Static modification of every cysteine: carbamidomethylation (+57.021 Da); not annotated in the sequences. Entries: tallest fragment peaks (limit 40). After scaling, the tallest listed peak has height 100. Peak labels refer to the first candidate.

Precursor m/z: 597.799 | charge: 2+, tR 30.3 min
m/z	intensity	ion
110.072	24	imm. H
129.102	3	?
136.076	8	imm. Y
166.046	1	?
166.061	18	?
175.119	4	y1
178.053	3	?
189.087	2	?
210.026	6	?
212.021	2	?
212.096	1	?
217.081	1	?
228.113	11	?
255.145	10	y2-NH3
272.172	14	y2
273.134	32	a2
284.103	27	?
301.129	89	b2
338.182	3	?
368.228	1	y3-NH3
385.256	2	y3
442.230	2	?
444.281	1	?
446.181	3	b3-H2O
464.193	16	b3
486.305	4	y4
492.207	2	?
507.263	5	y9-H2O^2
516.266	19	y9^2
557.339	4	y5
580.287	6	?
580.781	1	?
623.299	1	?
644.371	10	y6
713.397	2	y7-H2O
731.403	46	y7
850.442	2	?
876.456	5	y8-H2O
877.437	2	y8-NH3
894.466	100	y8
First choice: YHYSSATIPR
ID confidence: 0.99
Alternative assignments: -
Mods: none | Formula: C54H79N15O16 | Explained intensity: 81% | Measured neutral mass: 1193.583 Da | Order not shown by the fragments: none

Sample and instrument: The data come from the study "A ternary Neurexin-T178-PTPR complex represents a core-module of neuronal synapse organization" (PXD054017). The study's record names Mus musculus and Rattus norvegicus. Proteolysis was carried out with trypsin.